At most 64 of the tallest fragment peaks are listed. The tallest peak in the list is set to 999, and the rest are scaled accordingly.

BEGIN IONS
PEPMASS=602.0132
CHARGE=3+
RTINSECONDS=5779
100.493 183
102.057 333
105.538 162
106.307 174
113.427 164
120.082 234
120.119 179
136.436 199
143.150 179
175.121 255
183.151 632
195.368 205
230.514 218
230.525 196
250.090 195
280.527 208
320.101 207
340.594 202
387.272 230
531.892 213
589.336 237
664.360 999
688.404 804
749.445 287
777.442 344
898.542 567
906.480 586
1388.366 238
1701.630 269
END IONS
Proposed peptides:
#1 [+229.1629]-EFTGLEPIVSDVIR, near certain, 99%
PTMs: a TMT 6/10/11-plex tag on the N-terminus; Molecular formula: C79[13C]4H135N18[15N]O25; Matched intensity: 55%; Bonds covered: 7 of 13; From protein: Cochlin (Coch, Q62507); Residues: 528-541; Measured neutral mass: 1803.018 Da; Order not shown by the fragments: E1-G4, P7-I8, S10-D11, V12-I13
What each peak is: 102.057 [imm. E]; 120.082 [imm. F]; 175.121 [y1]; 387.272 [y3]; 589.336 [y5]; 664.360 [b4]; 688.404 [y6]; 749.445 [a5]; 777.442 [b5]; 898.542 [y8]; 906.480 [b6]

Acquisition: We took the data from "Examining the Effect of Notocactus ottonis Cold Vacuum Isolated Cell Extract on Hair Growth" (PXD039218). The sample: organism: Mus musculus; material: skin; treatment: vehicle (propylene glycol, ethanol, water); time: 1 week; fraction: 4. The proteins underwent trypsin digestion. Instrument used: Q Exactive. Fragmentation used: HCD.